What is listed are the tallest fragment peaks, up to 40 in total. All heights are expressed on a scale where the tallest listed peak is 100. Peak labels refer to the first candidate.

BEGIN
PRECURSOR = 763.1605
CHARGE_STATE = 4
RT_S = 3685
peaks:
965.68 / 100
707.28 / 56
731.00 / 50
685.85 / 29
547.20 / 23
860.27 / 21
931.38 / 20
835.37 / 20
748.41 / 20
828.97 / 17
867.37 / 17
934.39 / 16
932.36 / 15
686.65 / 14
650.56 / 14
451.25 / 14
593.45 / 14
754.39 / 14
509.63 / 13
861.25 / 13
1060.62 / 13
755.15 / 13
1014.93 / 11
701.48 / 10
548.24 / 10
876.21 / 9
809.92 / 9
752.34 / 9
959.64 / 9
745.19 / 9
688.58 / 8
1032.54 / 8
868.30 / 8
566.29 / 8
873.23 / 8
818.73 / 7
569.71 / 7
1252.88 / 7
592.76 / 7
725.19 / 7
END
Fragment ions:
mz,ion
451.25,y1+ +K[+304.2071]
566.29,y2+ +D
752.34,y3+ +W
592.76,y4++ +K[+304.2071]
650.56,y5++ +D
685.85,y6++ +A
754.39,y7++ +H
818.73,y8++ +Q
569.71,y9+++ +A
707.28,y12+++ +PWE
731.00,y13+++ +A
835.37,y16+++ +PTD
547.20,b2+ +[+304.2071]-EI
745.19,b4+ +PT
860.27,b5+ +D
931.38,b6+ +A
876.21,b13++
548.24,b2+ isotope
861.25,b5+ isotope
932.36,b6+ isotope
Call: [+304.2071]-EIPTDAPWEAQHADK[+304.2071]WDK[+304.2071], probability 0.99
Formula: C120[13C]21H212N28[15N]6O40
Mass error: +0.1 ppm
Bond coverage: 13 of 17
Protein: Amine oxidase [flavin-containing] A (MAOA, P21397)
Position in protein: 137-154
Species: Homo sapiens
Neutral mass: 3048.613 Da
Order taken from the database: E1-I2, P3-T4, P7-E9

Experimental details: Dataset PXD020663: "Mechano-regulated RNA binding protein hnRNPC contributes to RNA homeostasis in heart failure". Origin (species): Homo sapiens. FASP tryptic digestion, TMTpro 16-plex or TMT 10-plex labelling, basic reversed-phase prefractionation into 10 concatenated fractions, nanoLC on C18 Orbitrap Fusion Lumos, data-dependent SPS-MS3 reporter quantitation. Digestion: trypsin. The mass spectrometer used was Orbitrap Fusion Lumos, with CID as the fragmentation method. Fragment m/z values are accurate only to about 0.5.